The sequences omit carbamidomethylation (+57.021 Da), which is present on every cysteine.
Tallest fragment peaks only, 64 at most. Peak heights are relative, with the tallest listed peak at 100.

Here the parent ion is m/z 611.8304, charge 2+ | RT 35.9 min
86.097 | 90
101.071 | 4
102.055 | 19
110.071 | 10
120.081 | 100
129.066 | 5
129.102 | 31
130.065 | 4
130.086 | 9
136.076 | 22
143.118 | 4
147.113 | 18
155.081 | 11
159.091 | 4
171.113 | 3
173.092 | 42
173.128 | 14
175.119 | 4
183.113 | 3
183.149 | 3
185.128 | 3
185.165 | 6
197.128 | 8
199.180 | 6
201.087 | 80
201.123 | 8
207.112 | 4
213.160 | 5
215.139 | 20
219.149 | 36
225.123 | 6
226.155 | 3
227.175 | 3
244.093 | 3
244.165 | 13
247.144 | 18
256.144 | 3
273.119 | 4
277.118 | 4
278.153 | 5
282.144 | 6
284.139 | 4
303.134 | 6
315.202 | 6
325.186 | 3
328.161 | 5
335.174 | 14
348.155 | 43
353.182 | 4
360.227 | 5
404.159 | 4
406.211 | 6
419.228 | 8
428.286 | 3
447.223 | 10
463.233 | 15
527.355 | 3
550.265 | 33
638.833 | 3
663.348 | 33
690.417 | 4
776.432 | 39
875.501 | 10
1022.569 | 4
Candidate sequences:
* AEFVIISGAGMK | secure, 99%
PTMs: none
Elemental formula: C55H91N13O16S
Calculated monoisotopic mass: 1221.6427 Da
Precursor mass error: +2.9 ppm
Intensity explained: 80%
Bond coverage: 10 of 11
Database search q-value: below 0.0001
Protein match: Inosine-5'-monophosphate dehydrogenase (guaB, B6EGZ5)
Organism: Aliivibrio salmonicida
Annotation: immonium F (120.08) | immonium L/I (86.10) | b2+ (201.09) | b3+ (348.16) | a2+ (173.09) | y8+ (776.43) | int FV-CO (219.15) | y6+ (550.27) | y7+ (663.35) | y1-H2O+ (129.10) | immonium E (102.06) | y1+ (147.11) | int FV (247.14) | y5+ (463.23) | int IS-CO (173.13) | y3+ (335.17) | y9+ (875.50) | b4+ (447.22) | y1-NH3+ (130.09) | int IS (201.12) | a4+ (419.23) | int II-CO (199.18) | y4+ (406.21) | int VI-CO (185.17) | y2+ (278.15) | int GA (129.07) | int FVI (360.23) | int VI (213.16) | y10+ (1022.57) | int EF (277.12) | int GA-CO (101.07) | int SGAG (273.12) | int II (227.18) | int IS-H2O (183.11)
Probable co-eluting peptide: EIGAYYVLAPK [z=2] - y2+ (244.17) | y3+ (315.20) | y4+ (428.29) | y5+ (527.36) | y6+ (690.42)

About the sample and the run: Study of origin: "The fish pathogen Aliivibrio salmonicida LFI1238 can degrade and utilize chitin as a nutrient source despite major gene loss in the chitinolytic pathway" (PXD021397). The sample was prepared from Aliivibrio salmonicida LFI1238. enzyme=trypsin. Acquired on Q Exactive with HCD.